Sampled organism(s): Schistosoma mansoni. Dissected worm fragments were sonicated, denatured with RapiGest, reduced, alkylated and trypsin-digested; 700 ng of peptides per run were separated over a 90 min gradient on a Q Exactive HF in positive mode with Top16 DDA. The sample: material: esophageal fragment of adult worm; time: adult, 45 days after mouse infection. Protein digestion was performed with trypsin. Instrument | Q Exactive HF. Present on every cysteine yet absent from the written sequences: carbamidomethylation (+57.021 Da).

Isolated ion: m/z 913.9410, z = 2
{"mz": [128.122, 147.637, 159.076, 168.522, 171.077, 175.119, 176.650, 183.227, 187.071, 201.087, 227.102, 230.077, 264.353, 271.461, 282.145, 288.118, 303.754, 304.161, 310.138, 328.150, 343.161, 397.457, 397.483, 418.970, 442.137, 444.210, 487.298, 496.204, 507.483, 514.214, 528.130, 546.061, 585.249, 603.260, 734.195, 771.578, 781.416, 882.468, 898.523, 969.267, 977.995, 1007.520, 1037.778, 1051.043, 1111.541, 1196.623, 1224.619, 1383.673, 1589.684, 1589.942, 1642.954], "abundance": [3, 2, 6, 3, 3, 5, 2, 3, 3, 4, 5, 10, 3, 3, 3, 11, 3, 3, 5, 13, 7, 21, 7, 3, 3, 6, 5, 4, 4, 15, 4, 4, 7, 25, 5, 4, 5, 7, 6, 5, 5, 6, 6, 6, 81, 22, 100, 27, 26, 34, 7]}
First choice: NDLTPRPSTELPETGEA
Chance of being right: 90%
Mods: none
Calculated mass: 1825.8694 Da
Matched intensity: 62%
Backbone bonds with an ion: 5 of 16
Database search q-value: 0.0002
Precursor neutral mass: 1825.867 Da
Peak labels:
y6 603.26
y13 1383.67
b2 230.08
b3 343.16
b4 444.21
b10 1111.54
b11 1224.62
y2-H2O 201.09
y6-H2O 585.25
a11 1196.62
int(TG) 159.08
int(GE) 187.07
int(PE) 227.10
int(ETG) 288.12
int(PET-H2O) 310.14
int(PET) 328.15
int(PETGE) 514.21